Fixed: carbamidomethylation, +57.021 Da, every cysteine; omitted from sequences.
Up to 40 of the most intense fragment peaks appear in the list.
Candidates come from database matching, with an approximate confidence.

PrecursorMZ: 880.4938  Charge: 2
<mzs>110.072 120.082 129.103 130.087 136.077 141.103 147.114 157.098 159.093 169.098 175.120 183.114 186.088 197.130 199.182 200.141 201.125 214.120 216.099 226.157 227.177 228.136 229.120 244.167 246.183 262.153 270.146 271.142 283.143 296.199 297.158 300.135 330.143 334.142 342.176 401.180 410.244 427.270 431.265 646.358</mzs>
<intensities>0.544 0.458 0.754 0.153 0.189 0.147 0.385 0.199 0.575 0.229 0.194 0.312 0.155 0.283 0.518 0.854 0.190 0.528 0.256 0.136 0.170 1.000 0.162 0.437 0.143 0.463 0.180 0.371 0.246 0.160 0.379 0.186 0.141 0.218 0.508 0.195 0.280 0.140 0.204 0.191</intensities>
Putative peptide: AGVNISSITGTLSQNAVK (confidence 90%)
PTMs: none
Monoisotopic mass: 1758.9476 Da
Precursor error: +14.5 ppm
Bonds covered: 6 of 17
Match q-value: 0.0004
Measured neutral mass: 1758.973 Da
Stretches of unproven order: A1-V3, I5-L12, S13-Q14, N15-A16
Assigned peaks: 147.114: y1, 246.183: y2, 431.265: y4, 646.358: y6, 228.136: b3, 342.176: b4, 129.103: y1-H2O, 130.087: y1-NH3, 200.141: a3, 271.142: int(GVN), 330.143: int(SQN), 401.180: int(SQNA)

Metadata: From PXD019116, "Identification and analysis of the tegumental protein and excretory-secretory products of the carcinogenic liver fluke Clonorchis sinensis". Organisms in this study: Rattus norvegicus and Clonorchis sinensis. The digest was prepared with trypsin. The instrument in this experiment was LTQ Orbitrap Elite.